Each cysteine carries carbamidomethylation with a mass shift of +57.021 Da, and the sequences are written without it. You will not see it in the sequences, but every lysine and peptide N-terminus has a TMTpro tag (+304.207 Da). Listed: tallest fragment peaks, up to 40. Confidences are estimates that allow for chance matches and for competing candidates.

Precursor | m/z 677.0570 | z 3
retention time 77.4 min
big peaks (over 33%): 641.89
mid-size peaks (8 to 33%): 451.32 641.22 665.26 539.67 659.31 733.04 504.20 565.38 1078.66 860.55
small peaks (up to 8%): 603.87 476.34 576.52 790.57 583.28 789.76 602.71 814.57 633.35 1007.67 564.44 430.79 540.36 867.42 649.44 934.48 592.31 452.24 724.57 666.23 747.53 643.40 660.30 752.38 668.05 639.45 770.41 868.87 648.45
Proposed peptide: SLELLFASGQNNK, 99%
Formula: C78[13C]14H151N19[15N]4O27
Calculated mass: 2028.1501 Da
Precursor error: -0.5 ppm
Bond coverage: 6 of 12
Order taken from the database: S1-L4, S8-N11
Peak annotations: 451.32 [y(1)+], 452.24 [y(1)+ M+1], 476.34 [y(6)++], 504.20 [b(6)++], 539.67 [b(7)++], 565.38 [y(2)+], 641.89 [y(9)++], 733.04 [b(11)++], 747.53 [b(4)+], 860.55 [b(5)+], 934.48 [y(6)-NH3+], 1007.67 [b(6)+], 1078.66 [b(7)+]

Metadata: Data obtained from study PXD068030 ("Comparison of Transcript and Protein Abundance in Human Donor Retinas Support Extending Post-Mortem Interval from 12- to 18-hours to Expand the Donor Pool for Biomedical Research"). The biological material was derived from Homo sapiens. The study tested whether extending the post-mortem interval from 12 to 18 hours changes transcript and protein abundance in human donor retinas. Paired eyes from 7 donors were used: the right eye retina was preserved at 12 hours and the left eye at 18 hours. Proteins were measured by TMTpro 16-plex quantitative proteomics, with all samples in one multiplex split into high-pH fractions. For digestion, trypsin was used. Setup: Orbitrap Eclipse, CID. MS2 resolution: low (0.5 m/z tolerance).